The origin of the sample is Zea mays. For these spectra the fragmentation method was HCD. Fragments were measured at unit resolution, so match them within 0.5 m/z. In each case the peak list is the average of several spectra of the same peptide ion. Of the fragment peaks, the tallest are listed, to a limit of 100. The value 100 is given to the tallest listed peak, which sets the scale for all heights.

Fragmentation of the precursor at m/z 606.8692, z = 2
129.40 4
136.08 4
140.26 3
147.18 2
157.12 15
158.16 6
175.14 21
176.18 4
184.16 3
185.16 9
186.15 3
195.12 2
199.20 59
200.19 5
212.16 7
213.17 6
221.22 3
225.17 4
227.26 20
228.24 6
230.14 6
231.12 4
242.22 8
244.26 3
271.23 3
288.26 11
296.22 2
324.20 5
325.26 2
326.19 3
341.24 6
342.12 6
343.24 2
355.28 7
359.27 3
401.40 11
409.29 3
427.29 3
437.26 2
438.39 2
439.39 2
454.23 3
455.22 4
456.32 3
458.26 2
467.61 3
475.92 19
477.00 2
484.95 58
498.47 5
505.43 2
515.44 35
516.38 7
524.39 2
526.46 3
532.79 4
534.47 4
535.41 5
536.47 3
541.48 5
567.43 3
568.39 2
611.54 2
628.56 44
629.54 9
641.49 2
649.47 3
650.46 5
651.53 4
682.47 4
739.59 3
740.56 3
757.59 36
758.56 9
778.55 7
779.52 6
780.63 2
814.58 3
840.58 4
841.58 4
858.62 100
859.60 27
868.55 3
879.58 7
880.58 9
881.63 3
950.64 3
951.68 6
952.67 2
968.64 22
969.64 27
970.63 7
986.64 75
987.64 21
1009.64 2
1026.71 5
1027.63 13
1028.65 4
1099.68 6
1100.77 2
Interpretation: LLQTEINLLR, 0.99
Modified residues: none
Molecular formula: C54H97N15O16
Bond coverage: 9 of 9
Order not fixed by the main ion series: none
Peak annotations: 157.12 is y1-18 | 175.14 is y1 | 199.20 is a2 | 227.26 is b2 | 288.26 is y2 | 355.28 is b3 | 401.40 is y3 | 439.39 is b4-17 | 484.95 is y8-18^2+ | 515.44 is y4 | 516.38 is y4 13C | 567.43 is b5-18 | 628.56 is y5 | 629.54 is y5 13C | 739.59 is y6-18 | 757.59 is y6 | 758.56 is y6 13C | 840.58 is y7-18 | 858.62 is y7 | 859.60 is y7 13C | 968.64 is y8-18 | 969.64 is y8-17 | 970.63 is y8-17 13C | 986.64 is y8 | 987.64 is y8 13C | 1099.68 is y9 | 1100.77 is y9 13C